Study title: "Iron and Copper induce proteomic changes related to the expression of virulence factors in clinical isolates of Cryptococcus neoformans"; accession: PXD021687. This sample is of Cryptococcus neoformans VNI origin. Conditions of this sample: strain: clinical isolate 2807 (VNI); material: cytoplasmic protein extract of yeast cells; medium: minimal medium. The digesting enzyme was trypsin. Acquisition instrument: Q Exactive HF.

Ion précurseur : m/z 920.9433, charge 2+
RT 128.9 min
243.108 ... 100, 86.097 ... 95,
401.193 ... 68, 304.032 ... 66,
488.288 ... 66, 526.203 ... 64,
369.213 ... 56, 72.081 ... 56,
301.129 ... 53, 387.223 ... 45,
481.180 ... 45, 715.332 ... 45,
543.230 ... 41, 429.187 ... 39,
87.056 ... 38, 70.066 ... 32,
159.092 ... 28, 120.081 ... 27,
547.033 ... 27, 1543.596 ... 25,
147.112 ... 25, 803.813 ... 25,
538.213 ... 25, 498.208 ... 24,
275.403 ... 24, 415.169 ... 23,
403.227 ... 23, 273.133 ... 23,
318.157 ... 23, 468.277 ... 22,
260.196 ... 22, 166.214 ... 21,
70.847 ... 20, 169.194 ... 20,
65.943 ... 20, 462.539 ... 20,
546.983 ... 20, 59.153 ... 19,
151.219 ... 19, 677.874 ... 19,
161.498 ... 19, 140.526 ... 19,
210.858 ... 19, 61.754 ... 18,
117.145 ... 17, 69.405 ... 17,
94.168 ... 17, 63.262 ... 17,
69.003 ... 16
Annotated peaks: 147.112 [y1 +K], 260.196 [y2 +L], 488.288 [y4 +PM], 243.108 [b3 +GAN], 429.187 [b4 +W], 543.230 [b5 +N], 526.203 [b5-NH3], 401.193 [a4], 415.169 [int. NWN], 70.066 [imm P], 86.097 [imm L/I], 87.056 [imm N], 159.092 [imm W]
Shortlist:
1. GANWNPLDWANNPMLK: 0.90
PTMs: none
Elemental formula: C83H121N23O23S
Precursor mass error: -0.3 ppm
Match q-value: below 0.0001
From protein: Uncharacterized protein (CNAG_04801, J9W087)
Location: 63-78